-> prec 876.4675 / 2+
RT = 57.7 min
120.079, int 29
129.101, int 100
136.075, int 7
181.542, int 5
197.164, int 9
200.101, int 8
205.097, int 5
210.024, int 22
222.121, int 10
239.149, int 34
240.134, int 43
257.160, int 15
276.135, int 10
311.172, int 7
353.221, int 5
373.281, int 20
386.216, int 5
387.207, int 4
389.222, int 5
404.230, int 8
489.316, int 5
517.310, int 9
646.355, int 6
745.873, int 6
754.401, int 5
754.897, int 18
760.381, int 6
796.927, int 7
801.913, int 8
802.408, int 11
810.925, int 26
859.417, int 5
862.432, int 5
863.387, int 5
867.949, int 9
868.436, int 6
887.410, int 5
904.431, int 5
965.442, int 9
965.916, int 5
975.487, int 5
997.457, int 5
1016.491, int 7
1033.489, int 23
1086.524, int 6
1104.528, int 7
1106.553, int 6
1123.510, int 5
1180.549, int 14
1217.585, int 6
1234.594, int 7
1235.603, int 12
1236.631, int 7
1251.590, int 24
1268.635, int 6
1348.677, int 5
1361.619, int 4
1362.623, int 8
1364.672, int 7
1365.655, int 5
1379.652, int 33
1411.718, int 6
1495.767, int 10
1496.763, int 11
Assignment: KQFIENGSEFAQKLL
Confidence in the match: almost certain
Modifications: none
Chemical formula: C80H126N20O24
Intensity explained: 56%
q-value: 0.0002
Source protein: Extracellular glycoprotein lacritin (LACRT, Q9GZZ8)
Residues: 114-128
Organism: Homo sapiens
Peak labels: 120.08: imm. F | 200.10: int AQ | 239.15: b(2)-H2O | 240.13: b(2)-NH3 | 257.16: b(2) | 276.14: int QF | 373.28: y(3) | 386.22: b(3)-H2O | 387.21: b(3)-NH3 | 404.23: b(3) | 489.32: a(4) | 517.31: b(4) | 646.36: b(5) | 745.87: b(13)-NH3^2 | 760.38: b(6) | 801.91: b(14)-H2O^2 | 802.41: b(14)-NH3^2 | 810.93: b(14)^2 | 867.95: parent-NH3^2 | 887.41: b(8)-NH3 | 904.43: b(8) | 1033.49: b(9) | 1180.55: b(10) | 1235.60: y(11) | 1251.59: b(11) | 1348.68: y(12) | 1361.62: b(12)-H2O | 1362.62: b(12)-NH3 | 1379.65: b(12) | 1495.77: y(13) | 1496.76: y(13) isotope

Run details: Taxonomy: Homo sapiens. Digestion protocol: none (no protease). Fragment spectra were generated by HCD and measured on Orbitrap Eclipse.